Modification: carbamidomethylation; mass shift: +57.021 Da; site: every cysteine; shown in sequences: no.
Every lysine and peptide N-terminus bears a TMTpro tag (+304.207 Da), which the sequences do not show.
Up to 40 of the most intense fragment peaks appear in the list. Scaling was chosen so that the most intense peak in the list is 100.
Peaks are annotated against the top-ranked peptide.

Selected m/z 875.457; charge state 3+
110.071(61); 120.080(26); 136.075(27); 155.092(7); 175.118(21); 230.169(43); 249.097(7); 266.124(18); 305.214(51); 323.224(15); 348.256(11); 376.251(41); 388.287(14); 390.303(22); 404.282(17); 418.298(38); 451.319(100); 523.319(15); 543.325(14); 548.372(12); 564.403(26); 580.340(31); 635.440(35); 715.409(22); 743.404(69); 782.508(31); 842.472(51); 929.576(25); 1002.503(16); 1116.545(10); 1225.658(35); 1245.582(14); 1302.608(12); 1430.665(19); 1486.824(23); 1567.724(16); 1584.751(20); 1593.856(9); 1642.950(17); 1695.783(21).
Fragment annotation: imm H (110.071) | imm F (120.080) | imm Y (136.075) | int. QH (266.124) | whole tag (305.214) | a1+ (348.256) | b1+ (376.251) | y1+ (451.319) | b2+ (523.319) | y2+ (564.403) | b3+ (580.340) | y3+ (635.440) | a4+ (715.409) | b4+ (743.404) | y4+ (782.508) | b5+ (842.472) | y5+ (929.576) | b6+ (1002.503) | b8+ (1116.545) | b9+ (1245.582) | b10+ (1302.608) | b11+ (1430.665) | b12+ (1567.724) | b13+ (1695.783)
ID: AFGYVCGGEGQHQFFAIK [99%]
Mods: only the fixed ones
Formula: C109[13C]14H180N26[15N]4O31S
Matched intensity: 70%
Cleavages seen: 16 of 17
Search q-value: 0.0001
From protein: Disabled homolog 2 (Dab2, P98078)
Residues: 133-150

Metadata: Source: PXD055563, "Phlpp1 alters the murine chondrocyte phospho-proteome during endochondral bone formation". Sampled organism(s): Mus musculus. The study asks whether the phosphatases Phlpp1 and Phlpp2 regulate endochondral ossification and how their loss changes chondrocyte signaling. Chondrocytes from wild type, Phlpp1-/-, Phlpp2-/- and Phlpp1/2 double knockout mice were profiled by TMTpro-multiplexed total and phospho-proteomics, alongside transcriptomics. Conditions of this sample: material: chondrocytes; extract: total protein (unenriched); fraction: 04. The protein sample was treated with trypsin for digestion. Instrument | Orbitrap Fusion Lumos.